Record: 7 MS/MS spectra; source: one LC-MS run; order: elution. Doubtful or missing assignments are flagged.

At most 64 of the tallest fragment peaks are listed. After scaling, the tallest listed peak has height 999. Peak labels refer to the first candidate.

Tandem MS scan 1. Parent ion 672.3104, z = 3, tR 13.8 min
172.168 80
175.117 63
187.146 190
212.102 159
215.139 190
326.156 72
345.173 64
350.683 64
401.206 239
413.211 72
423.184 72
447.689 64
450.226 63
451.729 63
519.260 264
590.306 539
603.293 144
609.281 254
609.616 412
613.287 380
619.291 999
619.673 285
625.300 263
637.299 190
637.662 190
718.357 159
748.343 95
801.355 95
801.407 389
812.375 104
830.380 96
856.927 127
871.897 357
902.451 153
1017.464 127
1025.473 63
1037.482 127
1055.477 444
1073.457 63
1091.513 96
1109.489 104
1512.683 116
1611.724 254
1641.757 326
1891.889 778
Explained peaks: no assignments
Putative peptide: not identified
Precursor neutral mass: 2013.909 Da

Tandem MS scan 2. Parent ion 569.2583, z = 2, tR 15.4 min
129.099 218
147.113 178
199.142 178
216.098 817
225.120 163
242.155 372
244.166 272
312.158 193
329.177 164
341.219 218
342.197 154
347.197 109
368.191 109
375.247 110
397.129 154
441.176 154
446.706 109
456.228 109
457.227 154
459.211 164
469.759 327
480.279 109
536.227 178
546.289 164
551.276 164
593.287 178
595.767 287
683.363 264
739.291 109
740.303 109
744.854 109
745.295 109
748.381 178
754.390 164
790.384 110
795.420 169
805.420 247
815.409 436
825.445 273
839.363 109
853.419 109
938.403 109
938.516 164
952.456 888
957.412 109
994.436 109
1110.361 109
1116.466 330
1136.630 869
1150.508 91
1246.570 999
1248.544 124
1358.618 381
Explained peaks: no assignments
Putative peptide: unassigned
Precursor neutral mass: 1136.502 Da

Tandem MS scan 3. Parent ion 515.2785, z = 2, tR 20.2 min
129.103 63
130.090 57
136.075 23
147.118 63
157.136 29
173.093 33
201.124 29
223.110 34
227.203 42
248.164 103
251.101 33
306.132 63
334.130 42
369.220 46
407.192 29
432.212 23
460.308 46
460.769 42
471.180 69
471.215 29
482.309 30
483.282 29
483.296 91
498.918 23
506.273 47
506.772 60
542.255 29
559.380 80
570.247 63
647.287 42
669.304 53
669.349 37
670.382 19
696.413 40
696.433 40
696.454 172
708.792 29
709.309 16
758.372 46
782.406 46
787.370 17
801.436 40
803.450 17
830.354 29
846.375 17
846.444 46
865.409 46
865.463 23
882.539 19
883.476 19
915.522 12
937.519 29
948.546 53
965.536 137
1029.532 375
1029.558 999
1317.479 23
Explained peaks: y2 +TK (248.164); y4 +VI (460.308); y5 +V (559.380); y6 +H (696.433); b3 +M(+15.99)WH (471.180); b4 +V (570.247); b5 +V (669.304); b6 +I (782.406); y1-H2O (129.103); a2 (306.132); a4 (542.255); parent-CH4SO^2+ (483.282); parent-H2O^2+ (506.273); parent-NH3^2+ (506.772); parent (1029.558)
Putative peptide: M(+15.99)WHVVITK
Estimated probability: 70%
Could also be: none
Precursor neutral mass: 1028.542 Da

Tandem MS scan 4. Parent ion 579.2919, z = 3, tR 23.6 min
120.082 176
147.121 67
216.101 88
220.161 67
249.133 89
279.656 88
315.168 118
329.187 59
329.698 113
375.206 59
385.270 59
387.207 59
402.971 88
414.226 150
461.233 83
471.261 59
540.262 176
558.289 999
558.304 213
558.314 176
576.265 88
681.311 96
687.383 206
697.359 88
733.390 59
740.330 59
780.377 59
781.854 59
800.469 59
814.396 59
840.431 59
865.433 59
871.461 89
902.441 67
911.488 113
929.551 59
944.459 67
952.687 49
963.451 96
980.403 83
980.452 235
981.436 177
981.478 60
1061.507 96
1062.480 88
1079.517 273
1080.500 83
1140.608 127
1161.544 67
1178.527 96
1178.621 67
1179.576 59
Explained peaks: y5 (558.304); y5^2+ (279.656); y6^2+ +V (329.187); b8 (980.452); b9 +V (1079.517); b9^2+ (540.262); b3-H2O (387.207); b9-H2O (1061.507); b9-NH3 (1062.480); imm(F) (120.082)
Putative peptide: EFKEFPSDVVPAQSR
Estimated probability: 85%
Could also be: none
Elemental formula: C78H118N20O25; Explained intensity: 24%; Precursor neutral mass: 1734.854 Da

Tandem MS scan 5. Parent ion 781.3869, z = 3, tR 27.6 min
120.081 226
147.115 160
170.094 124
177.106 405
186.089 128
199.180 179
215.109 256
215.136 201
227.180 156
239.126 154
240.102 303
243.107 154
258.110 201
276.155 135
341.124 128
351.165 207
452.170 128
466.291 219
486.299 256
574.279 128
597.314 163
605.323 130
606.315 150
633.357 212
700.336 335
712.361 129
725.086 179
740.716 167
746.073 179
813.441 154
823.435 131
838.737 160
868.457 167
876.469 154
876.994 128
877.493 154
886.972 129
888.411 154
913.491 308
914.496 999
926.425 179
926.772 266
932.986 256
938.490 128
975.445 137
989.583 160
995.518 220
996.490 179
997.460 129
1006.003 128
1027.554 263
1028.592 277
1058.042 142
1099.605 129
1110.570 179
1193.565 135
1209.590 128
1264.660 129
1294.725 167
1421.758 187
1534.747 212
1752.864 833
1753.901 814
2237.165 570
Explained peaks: y1 +K (147.115); y2 +E (276.155); y5 +TWH (700.336); y6 +L (813.441); y8 +TL (1027.554); y15 (1752.864); y17-NH3^2+ (996.490); imm(F) (120.081)
Putative peptide: GFEQQPQDVTNATLLTWHEK
Estimated probability: 40%
Could also be: none
Precursor neutral mass: 2341.139 Da

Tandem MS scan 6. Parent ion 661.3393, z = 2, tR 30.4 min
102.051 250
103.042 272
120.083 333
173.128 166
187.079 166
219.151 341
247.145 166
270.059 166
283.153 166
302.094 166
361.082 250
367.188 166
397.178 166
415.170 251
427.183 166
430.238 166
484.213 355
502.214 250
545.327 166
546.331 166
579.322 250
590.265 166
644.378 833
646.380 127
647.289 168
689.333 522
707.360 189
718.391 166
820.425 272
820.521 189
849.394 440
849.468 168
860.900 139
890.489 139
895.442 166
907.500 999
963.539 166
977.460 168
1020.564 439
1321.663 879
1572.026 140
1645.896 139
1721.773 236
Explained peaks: y5 (579.322); y8 +SLQ (907.500); y9 +L (1020.564); b3 +DGE (302.094); b5 +LS (502.214); b4-H2O (397.178); b5-H2O (484.213); parent (1321.663)
Putative peptide: DGELSLQSMLTK
Estimated probability: 45%
Could also be: none
Precursor neutral mass: 1320.664 Da

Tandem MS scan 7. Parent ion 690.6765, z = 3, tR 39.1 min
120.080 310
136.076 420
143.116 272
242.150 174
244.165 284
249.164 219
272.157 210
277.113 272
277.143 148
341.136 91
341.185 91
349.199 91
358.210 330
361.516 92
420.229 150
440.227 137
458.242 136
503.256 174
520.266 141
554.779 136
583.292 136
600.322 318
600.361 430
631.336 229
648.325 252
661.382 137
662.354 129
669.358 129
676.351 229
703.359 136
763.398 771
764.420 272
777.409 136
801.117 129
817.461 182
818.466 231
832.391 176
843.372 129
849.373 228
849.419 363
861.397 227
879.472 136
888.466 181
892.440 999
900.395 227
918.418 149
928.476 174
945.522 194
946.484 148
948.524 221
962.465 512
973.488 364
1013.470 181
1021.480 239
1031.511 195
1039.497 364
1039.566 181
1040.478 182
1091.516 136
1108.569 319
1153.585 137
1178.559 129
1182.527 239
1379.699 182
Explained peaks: y2 +PK (244.165); y3 +N (358.210); y6 +YLE (763.398); y7 +E (892.440); y8 +F (1039.497); y8^2+ (520.266); b3 +GIT (272.157); b4 +W (458.242); b8 (918.418); b9 +L (1031.511); b10 +F (1178.559); y3-NH3 (341.185); y8-H2O (1021.480); b4-H2O (440.227); b8-H2O (900.395); a2 (143.116); imm(F) (120.080); imm(Y) (136.076)
Putative peptide: GITWTEETLFEYLENPK
Estimated probability: 90%
Could also be: none
Elemental formula: C96H140N20O31; Explained intensity: 37%; Precursor neutral mass: 2069.008 Da

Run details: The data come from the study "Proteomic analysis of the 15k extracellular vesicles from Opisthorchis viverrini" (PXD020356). Derived from Opisthorchis viverrini. 15k EVs trypsin-shaved for surface peptides; sonicated to release cargo; pellet solubilised in Triton X-100/SDS for membrane proteins; SDS-PAGE in-gel digestion; Zip-Tip desalting; nanoLC C18 3-40% acetonitrile gradient; TripleTOF 6600 positive-mode IDA. enzyme=trypsin. Instrument for these spectra: TripleTOF 6600.